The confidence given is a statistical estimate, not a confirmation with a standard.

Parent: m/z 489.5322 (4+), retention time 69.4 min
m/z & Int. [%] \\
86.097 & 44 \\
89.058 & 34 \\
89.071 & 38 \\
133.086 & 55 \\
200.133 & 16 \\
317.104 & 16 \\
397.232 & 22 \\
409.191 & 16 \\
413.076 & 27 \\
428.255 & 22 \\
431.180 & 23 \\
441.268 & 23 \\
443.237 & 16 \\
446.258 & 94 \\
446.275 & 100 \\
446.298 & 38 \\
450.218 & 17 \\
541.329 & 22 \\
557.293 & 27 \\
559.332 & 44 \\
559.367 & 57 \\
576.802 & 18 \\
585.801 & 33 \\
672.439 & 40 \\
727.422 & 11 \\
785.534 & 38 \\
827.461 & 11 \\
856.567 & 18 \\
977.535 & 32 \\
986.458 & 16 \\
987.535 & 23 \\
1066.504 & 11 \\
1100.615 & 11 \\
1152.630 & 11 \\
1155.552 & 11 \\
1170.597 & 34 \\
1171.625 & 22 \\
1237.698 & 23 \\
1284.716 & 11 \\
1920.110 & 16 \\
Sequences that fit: {"AKLEDLSDNIAILIGTLR": "fairly high, 90%"}
PTMs: none
Theoretical neutral mass: 1954.1099 Da
Error: -5.2 ppm
Share of listed intensity explained: 40%
Species: Helicobacter pylori
Neutral mass: 1954.100 Da
Residues whose order the peaks leave open: A1-D5, L6-I10, G15-R18
Peak labels: 446.28: y4, 559.37: y5, 86.10: imm. L/I, 672.44: y6, 785.53: y7, 1170.60: b11, 585.80: b11++, 557.29: b5, 431.18: int(DLSD), 428.26: y4-H2O, 576.80: b11-H2O++, 856.57: y8

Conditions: Recorded for this sample: organism: Helicobacter pylori. Digestion of the proteins employed trypsin.